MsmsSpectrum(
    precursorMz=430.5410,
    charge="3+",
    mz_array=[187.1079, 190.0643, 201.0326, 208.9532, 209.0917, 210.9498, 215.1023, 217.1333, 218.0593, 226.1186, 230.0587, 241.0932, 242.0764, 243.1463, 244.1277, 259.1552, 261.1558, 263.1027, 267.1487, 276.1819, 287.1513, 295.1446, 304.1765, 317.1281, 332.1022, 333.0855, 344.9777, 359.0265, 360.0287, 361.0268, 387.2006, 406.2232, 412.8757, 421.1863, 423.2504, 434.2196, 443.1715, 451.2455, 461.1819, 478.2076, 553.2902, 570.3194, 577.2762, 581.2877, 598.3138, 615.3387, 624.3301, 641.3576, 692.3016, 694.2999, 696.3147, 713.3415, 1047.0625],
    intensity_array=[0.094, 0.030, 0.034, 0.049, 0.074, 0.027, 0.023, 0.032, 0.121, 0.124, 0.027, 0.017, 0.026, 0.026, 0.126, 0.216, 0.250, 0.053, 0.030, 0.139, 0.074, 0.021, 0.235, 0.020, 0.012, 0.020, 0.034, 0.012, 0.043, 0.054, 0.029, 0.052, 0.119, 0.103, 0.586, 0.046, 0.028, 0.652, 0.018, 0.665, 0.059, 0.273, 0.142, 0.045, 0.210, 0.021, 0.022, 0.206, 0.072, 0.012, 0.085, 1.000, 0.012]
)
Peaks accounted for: 261.1558 -> y2 +NK, 421.1863 -> y3 +C(cam), 478.2076 -> y4 +G, 577.2762 -> y5 +V, 692.3016 -> y6 +D, 304.1765 -> b2 +RF, 451.2455 -> b3 +F, 598.3138 -> b4 +F, 713.3415 -> b5 +D, 243.1463 -> y2-H2O, 244.1277 -> y2-NH3, 461.1819 -> y4-NH3, 287.1513 -> b2-NH3, 434.2196 -> b3-NH3, 581.2877 -> b4-NH3, 696.3147 -> b5-NH3, 276.1819 -> a2, 423.2504 -> a3, 570.3194 -> a4, 187.1079 -> internal DV-CO, 190.0643 -> internal GC(cam)-CO, 215.1023 -> internal DV, 218.0593 -> internal GC(cam), 263.1027 -> internal FD, 267.1487 -> internal FF-CO, 295.1446 -> internal FF, 317.1281 -> internal VGC(cam), 332.1022 -> internal GC(cam)N
First choice: RFFFDVGC(cam)NK (99%)
Monoisotopic mass: 1288.6023 Da | Precursor error: -0.9 ppm | Share of listed intensity explained: 79% | Backbone bonds with an ion: 7 of 9 | Observed mass: 1288.601 Da | Residues whose order the peaks leave open: R1-F2, N9-K10

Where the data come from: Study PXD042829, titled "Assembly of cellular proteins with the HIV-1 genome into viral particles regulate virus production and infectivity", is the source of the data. The sample is from Homo sapiens. The sample: strain: Jurkat Flp-In T-REx; material: GFP-trap immunoprecipitate from cell lysate. Digestion: trypsin. MS used: Q Exactive. The software merged each recognised isotope cluster into one peak at charge 1.